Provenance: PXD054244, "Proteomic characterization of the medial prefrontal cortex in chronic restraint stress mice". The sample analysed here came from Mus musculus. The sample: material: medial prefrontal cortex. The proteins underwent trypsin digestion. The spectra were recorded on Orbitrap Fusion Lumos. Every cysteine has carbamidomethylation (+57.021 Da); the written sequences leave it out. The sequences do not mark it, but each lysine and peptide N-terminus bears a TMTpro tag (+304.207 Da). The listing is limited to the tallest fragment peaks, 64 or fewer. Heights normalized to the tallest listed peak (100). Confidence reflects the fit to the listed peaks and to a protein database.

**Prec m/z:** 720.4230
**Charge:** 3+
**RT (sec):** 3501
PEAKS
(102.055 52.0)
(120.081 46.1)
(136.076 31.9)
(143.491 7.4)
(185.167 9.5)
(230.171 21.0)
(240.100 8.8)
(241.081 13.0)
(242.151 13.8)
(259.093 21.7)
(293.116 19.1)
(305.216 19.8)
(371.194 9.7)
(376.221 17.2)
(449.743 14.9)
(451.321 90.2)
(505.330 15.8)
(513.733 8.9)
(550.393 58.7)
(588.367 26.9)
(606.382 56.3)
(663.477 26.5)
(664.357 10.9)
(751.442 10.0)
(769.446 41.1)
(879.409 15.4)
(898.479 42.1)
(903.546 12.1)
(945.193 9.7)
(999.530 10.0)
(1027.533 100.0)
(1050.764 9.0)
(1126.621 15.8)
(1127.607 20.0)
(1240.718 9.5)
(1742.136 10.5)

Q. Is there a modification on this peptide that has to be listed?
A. No, nothing to report.

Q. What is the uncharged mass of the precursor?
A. Taking the proton mass 1.00728 off the m/z and then multiplying by 3 gives 2158.247 Da.

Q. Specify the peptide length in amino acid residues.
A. 13 residues in total.

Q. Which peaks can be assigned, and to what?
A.
  451.32 y1 +K
  550.39 y2 +V
  663.48 y3 +L
  505.33 b2 +SL
  606.38 b3 +T
  769.45 b4 +Y
  898.48 b5 +E
  1027.53 b6 +E
  903.55 y5-17
  588.37 b3-18
  751.44 b4-18
  241.08 int. EE-18
  242.15 int. LQ
  259.09 int. EE
  293.12 int. YE
  371.19 int. LQE
  102.06 imm. E
  136.08 imm. Y
  305.22 tag ion

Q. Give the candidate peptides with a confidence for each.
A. SLTYEEVLQELVK (near certain)

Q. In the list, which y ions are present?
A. y1, y2 and y3.

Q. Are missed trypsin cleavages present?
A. None were missed.

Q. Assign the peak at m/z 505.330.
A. The ion observed at m/z 505.330 is b2. It represents the first 2 residues (SL), charge 1+.

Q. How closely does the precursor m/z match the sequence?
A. The deviation from the calculated m/z of 720.4200 is +4.1 ppm.